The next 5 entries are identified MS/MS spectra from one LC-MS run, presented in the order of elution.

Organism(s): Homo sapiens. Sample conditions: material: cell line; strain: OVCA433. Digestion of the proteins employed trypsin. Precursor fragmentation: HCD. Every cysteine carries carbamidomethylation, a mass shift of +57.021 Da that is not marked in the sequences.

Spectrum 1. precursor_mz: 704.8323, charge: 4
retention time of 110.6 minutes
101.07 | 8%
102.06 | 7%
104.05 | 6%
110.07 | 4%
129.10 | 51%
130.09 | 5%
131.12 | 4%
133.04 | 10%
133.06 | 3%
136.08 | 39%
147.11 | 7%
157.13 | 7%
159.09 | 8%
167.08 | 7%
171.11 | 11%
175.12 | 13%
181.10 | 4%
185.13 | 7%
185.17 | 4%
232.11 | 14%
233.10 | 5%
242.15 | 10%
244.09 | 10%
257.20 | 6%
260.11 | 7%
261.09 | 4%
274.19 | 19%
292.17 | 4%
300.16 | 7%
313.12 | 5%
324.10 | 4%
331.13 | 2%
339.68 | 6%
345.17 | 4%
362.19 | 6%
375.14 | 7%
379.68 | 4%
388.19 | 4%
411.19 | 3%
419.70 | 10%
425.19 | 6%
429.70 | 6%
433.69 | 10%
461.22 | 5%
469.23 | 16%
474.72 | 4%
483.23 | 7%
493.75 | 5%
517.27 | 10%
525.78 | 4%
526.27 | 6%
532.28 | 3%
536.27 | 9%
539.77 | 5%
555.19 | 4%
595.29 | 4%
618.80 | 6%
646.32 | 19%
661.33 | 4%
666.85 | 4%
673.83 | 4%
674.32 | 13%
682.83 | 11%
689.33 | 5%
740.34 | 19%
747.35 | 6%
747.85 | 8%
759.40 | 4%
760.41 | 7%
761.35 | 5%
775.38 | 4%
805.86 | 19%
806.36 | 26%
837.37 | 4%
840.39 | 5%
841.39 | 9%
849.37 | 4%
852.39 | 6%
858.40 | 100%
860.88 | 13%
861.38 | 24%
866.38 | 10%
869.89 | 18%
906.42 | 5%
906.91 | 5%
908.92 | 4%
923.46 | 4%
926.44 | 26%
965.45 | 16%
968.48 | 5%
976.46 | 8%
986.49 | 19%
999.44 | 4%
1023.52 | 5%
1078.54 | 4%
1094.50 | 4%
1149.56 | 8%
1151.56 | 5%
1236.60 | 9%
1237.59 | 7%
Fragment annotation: 175.12 = y1 +R; 274.19 = y2 +V; 517.27 = y4 +NE; 646.32 = y5 +E; 761.35 = y6 +D; 858.40 = y7 +P; 429.70 = y7^2; 986.49 = y8 +K; 493.75 = y8^2; 1149.56 = y9 +Y; 1236.60 = y10 +S; 618.80 = y10^2; 682.83 = y11^2 +Q; 740.34 = y12^2 +D; 805.86 = y13^2 +M; 869.89 = y14^2 +Q; 926.44 = y15^2 +L; 257.20 = b2 +KK; 129.10 = b2^2; 866.38 = b7; 433.69 = b7^2; 965.45 = b8 +V; 483.23 = b8^2; 1078.54 = b9 +L; 539.77 = b9^2; 840.39 = y7-H2O; 968.48 = y8-H2O; 673.83 = y11-H2O^2; 674.32 = y11-NH3^2; 860.88 = y14-H2O^2; 861.38 = y14-NH3^2; 689.33 = b6-NH3; 345.17 = b6-NH3^2; 849.37 = b7-NH3; 425.19 = b7-NH3^2; 474.72 = b8-NH3^2; 595.29 = b10-NH3^2; 906.91 = b15-H2O^2; 232.11 = int. CV-CO; 242.15 = int. LQ; 244.09 = int. DQ; 260.11 = int. CV; 292.17 = int. YK; 324.10 = int. YC; 375.14 = int. QMD; 101.07 = Q immonium; 102.06 = E immonium; 104.05 = M immonium; 133.04 = C(cam) immonium; 136.08 = Y immonium; 806.36 = y13^2 isotope
Putative IDs: {"KKN(deam)GNYCVLQMDQSYKPDENEVR": "90%", "KKNGN(deam)YCVLQMDQSYKPDENEVR": "10%"}
Too few site-determining ions to place the modification firmly.
Calculated mass: 2815.2905 Da
Mass error: +3.4 ppm
Taxon: Homo sapiens

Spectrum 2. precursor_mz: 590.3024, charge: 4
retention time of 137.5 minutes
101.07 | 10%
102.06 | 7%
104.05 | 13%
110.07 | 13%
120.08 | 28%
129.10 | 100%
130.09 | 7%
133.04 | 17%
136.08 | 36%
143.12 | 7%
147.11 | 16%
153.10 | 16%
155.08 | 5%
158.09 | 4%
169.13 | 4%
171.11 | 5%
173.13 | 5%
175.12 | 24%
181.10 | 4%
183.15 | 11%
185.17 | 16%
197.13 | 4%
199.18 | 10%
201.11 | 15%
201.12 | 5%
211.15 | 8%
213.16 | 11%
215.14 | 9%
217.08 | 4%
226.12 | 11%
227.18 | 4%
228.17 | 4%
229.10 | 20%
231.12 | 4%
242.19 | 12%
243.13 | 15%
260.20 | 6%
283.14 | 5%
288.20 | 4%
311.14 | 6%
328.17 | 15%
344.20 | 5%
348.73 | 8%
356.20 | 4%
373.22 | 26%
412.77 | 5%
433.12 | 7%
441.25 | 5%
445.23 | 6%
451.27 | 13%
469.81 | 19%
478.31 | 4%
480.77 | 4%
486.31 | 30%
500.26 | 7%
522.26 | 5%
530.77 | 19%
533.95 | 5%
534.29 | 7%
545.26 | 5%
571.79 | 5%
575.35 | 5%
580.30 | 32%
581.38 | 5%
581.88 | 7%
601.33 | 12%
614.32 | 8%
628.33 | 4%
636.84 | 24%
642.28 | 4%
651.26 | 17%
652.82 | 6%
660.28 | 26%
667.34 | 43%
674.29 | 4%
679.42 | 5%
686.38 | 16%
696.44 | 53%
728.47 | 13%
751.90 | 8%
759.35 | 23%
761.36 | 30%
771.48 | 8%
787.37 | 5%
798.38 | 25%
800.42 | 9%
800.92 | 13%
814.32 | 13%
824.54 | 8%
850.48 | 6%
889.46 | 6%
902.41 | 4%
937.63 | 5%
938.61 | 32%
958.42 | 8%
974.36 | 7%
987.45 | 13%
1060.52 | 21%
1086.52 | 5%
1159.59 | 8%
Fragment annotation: 175.12 = y1 +R; 373.22 = y3 +PT; 486.31 = y4 +L; 601.33 = y5 +D; 761.36 = y6 +C; 889.46 = y7 +K; 445.23 = y7^2; 1060.52 = y9 +GN; 530.77 = y9^2; 1159.59 = y10 +V; 580.30 = y10^2; 636.84 = y11^2 +L; 686.38 = y12^2 +V; 751.90 = y13^2 +M; 800.42 = y14^2 +P; 533.95 = y14^3; 228.17 = b2 +VK; 545.26 = b5 +DSD; 660.28 = b6 +D; 759.35 = b7 +V; 987.45 = b9 +PM; 1086.52 = b10 +V; 158.09 = y1-NH3; 356.20 = y3-NH3; 571.79 = y10-NH3^2; 628.33 = y11-NH3^2; 211.15 = b2-NH3; 642.28 = b6-H2O; 328.17 = int. VPM; 344.20 = int. MVL; 433.12 = int. DSDD; 441.25 = int. PMVL; 104.05 = M immonium; 133.04 = C(cam) immonium; 534.29 = y14^3 isotope; 800.92 = y14^2 isotope
Putative IDs: {"VKDSDDVPMVLVGNKCDLPTR": "99%"}
Calculated mass: 2357.1719 Da
Mass error: +3.6 ppm
Taxon: Homo sapiens
Apparently also in the isolation window: KDDYEYCMSEYLR, charge 3, m/z 591.25; its peaks: 288.20 = y2; 451.27 = y3; 651.26 = b5; 667.34 = y5; 798.38 = y6; 814.32 = b6; 958.42 = y7; 974.36 = b7

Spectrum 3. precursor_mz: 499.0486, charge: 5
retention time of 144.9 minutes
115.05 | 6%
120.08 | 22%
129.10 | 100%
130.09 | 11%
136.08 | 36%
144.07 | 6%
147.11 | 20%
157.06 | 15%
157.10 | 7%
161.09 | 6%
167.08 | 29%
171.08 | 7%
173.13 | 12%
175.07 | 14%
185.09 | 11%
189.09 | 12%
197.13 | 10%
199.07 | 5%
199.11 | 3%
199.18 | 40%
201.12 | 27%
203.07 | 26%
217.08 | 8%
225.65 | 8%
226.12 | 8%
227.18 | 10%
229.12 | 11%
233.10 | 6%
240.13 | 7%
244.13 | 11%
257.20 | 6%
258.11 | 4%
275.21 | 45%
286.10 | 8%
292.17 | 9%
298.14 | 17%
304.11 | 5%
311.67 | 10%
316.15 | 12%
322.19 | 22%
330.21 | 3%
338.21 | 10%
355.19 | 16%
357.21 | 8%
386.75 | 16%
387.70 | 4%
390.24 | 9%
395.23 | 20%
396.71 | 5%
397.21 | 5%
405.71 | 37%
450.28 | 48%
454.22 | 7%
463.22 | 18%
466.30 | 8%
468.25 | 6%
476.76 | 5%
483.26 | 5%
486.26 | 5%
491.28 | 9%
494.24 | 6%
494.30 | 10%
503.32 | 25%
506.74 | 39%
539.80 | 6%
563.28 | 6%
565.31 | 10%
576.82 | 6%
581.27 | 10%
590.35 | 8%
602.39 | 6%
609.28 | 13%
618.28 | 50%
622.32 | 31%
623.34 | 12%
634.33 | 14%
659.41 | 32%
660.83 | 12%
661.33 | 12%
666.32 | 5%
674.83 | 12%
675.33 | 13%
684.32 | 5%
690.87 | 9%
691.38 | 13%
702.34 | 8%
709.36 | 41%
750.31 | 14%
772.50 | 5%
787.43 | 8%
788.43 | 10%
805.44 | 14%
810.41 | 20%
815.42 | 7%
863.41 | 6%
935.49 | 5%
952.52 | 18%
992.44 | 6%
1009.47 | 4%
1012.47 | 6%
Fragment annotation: 147.11 = y1 +K; 450.28 = y3 +FR; 225.65 = y3^2; 565.31 = y4 +D; 311.67 = y5^2 +G; 709.36 = y6 +S; 355.19 = y6^2; 810.41 = y7 +T; 405.71 = y7^2; 463.22 = y8^2 +D; 1012.47 = y9 +S; 506.74 = y9^2; 563.28 = y10^2 +I; 129.10 = y1-H2O; 130.09 = y1-NH3; 396.71 = y7-H2O^2; 454.22 = y8-H2O^2; 750.31 = b6-H2O; 863.41 = b7-H2O; 992.44 = b8-H2O; 618.28 = b10-H2O^2; 674.83 = b11-H2O^2; 233.10 = a2; 286.10 = int. SDT-H2O; 298.14 = int. ISD-H2O; 304.11 = int. SDT; 316.15 = int. ISD; 357.21 = int. KDI; 486.26 = int. DLEK; 120.08 = F immonium; 136.08 = Y immonium; 675.33 = b11-H2O^2 isotope
Putative IDs: {"EMYKTDLEKDIISDTSGDFRK": "90%"}
Calculated mass: 2490.1948 Da
Mass error: +4.7 ppm

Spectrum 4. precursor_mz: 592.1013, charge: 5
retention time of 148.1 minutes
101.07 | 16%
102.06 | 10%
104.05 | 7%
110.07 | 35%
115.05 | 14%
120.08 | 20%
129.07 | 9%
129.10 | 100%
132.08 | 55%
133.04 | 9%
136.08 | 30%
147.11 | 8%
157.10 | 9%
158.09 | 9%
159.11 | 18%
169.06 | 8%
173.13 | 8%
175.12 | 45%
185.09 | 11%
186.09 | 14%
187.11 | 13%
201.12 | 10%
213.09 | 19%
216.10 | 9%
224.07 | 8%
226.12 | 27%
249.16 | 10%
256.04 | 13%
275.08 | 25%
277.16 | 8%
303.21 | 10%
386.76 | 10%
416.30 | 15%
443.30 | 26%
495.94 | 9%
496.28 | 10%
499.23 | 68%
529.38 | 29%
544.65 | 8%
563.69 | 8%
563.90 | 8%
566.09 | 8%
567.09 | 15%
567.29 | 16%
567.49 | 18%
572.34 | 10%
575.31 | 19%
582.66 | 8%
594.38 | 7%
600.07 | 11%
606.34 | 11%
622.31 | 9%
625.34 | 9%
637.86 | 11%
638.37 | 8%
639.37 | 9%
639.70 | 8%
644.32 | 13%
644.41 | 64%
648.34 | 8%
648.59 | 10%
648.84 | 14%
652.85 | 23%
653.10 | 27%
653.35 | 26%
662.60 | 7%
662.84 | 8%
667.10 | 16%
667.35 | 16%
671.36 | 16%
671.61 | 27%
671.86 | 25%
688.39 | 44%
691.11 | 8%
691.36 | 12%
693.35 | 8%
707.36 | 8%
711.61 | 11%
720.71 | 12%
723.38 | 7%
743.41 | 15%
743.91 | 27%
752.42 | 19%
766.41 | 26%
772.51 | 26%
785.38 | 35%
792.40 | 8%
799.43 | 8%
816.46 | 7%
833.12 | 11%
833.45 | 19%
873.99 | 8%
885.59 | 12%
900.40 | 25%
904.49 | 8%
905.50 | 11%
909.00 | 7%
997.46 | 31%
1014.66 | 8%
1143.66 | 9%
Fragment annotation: 175.12 = y1 +R; 303.21 = y2 +K; 416.30 = y3 +L; 529.38 = y4 +L; 644.41 = y5 +D; 772.51 = y6 +K; 386.76 = y6^2; 885.59 = y7 +L; 443.30 = y7^2; 1143.66 = y9 +EE; 572.34 = y9^2; 637.86 = y10^2 +M; 688.39 = y11^2 +T; 752.42 = y12^2 +Q; 816.46 = y13^2 +K; 544.65 = y13^3; 582.66 = y14^3 +N; 909.00 = y15^2 +A; 606.34 = y15^3; 720.71 = y18^3 +DEV; 766.41 = y19^3 +H; 799.43 = y20^3 +V; 833.12 = y21^3 +T; 275.08 = b2 +NC; 158.09 = y1-NH3; 743.41 = y12-H2O^2; 743.91 = y12-NH3^2; 101.07 = Q immonium; 102.06 = E immonium; 104.05 = M immonium; 110.07 = H immonium; 133.04 = C(cam) immonium; 833.45 = y21^3 isotope
Putative IDs: {"NCGQTVHDEVANKQTMEELKDLLKR": "99%"}
Calculated mass: 2955.4542 Da
Mass error: +5.4 ppm
Taxon: Homo sapiens

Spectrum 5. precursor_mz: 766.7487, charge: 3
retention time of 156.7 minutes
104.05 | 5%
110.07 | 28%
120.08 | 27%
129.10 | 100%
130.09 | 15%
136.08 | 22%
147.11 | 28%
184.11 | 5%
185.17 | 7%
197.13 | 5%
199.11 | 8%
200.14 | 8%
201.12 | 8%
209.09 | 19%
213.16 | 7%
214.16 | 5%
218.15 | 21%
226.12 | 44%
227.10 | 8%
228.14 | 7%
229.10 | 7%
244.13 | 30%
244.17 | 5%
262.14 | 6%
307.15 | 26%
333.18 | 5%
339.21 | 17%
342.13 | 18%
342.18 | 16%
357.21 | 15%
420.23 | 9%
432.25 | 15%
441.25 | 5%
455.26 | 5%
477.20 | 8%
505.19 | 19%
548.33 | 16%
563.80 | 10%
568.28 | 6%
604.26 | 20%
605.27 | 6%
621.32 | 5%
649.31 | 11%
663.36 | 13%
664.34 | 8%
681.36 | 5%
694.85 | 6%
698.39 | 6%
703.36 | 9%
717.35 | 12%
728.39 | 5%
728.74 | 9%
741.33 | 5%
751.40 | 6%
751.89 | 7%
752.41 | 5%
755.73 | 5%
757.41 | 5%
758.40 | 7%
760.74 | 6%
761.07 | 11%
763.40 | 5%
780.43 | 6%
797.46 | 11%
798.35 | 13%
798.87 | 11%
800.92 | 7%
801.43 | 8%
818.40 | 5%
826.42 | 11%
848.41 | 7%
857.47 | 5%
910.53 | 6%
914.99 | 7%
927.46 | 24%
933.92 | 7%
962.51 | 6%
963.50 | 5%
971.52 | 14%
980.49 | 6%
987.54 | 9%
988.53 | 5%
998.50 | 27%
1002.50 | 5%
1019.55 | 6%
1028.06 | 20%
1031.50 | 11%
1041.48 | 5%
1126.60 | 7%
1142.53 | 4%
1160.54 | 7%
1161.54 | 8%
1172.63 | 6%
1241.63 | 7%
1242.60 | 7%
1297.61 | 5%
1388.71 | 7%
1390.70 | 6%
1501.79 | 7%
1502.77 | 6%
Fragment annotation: 147.11 = y1 +K; 307.15 = y2 +C; 420.23 = y3 +L; 548.33 = y4 +K; 663.36 = y5 +D; 826.42 = y6 +Y; 927.46 = y7 +T; 998.50 = y8 +A; 1126.60 = y9 +K; 563.80 = y9^2; 1241.63 = y10 +D; 621.32 = y10^2; 1388.71 = y11 +F; 694.85 = y11^2; 1501.79 = y12 +L; 751.40 = y12^2; 800.92 = y13^2 +V; 857.47 = y14^2 +L; 971.52 = y16^2 +NN; 1028.06 = y17^2 +L; 244.13 = b2 +DK; 357.21 = b3 +L; 698.39 = b6 +NNL; 797.46 = b7 +V; 910.53 = b8 +L; 1172.63 = b10 +FD; 129.10 = y1-H2O; 130.09 = y1-NH3; 980.49 = y8-H2O; 962.51 = y16-H2O^2; 1019.55 = y17-NH3^2; 226.12 = b2-H2O; 227.10 = b2-NH3; 339.21 = b3-H2O; 568.28 = b5-NH3; 681.36 = b6-NH3; 780.43 = b7-NH3; 728.39 = b13-NH3^2; 987.54 = b17-H2O^2; 760.74 = precursor-H2O^3; 761.07 = precursor-NH3^3; 185.17 = int. LV-CO; 200.14 = int. KA; 213.16 = int. LV; 228.14 = int. LN; 229.10 = int. NN; 342.18 = int. LNN; 441.25 = int. NNLV; 455.26 = int. LNNL; 120.08 = F immonium; 136.08 = Y immonium
Putative IDs: {"DKLNNLVLFDKATYDKLCK": "99%"}
Calculated mass: 2297.2090 Da
Mass error: +6.7 ppm
Taxon: Homo sapiens